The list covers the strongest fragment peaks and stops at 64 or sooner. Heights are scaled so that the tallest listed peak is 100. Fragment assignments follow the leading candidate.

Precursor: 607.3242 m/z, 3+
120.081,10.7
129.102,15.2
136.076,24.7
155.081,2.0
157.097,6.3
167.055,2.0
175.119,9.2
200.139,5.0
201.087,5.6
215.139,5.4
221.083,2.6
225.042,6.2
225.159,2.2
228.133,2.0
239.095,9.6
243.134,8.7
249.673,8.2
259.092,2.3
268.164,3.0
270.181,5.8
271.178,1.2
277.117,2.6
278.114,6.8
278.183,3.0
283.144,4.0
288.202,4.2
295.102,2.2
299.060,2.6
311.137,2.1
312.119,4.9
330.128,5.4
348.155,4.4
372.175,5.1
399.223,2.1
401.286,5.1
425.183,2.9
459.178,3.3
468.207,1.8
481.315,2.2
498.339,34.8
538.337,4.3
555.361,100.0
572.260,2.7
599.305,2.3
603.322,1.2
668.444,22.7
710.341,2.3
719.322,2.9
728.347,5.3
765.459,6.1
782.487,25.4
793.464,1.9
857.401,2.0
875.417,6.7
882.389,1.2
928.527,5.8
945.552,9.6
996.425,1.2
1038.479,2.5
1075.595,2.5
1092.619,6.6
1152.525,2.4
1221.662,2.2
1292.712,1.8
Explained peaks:
y1: 175.119
y2: 288.202
y3: 401.286
y4: 498.339
y4^2: 249.673
y5: 555.361
y5^2: 278.183
y6: 668.444
y7: 782.487
y8: 945.552
y9: 1092.619
y10: 1221.662
b2: 157.097
b3: 270.181
b4: 399.223
b6: 599.305
b7: 728.347
b8: 875.417
b9: 1038.479
b10: 1152.525
y2-17: 271.178
y4-17: 481.315
y5-17: 538.337
y7-17: 765.459
y8-17: 928.527
y9-17: 1075.595
b7-18: 710.341
b8-18: 857.401
a2: 129.102
int(GP): 155.081
int(NI-28): 200.139
int(EA): 201.087
int(LE-28): 215.139
int(NI): 228.133
int(LE): 243.134
int(EE): 259.092
int(IGP): 268.164
int(EF): 277.117
int(YN): 278.114
int(FY-28): 283.144
int(FY): 311.137
int(EEA-18): 312.119
int(EEA): 330.128
int(AEF): 348.155
int(LEE): 372.175
int(FYN): 425.183
immonium F: 120.081
immonium Y: 136.076
Interpretation: GVLEEAEFYNIGPLIR
Chance of being right: 99%
Mods: none; Calculated mass: 1818.9516 Da; Error: -0.5 ppm; From protein: BTB/POZ domain-containing protein KCTD17 (KCTD17, Q8N5Z5); Residues: 100-115; Taxon: Homo sapiens; Observed mass: 1818.951 Da

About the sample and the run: Derived from Homo sapiens. Fragmented by HCD.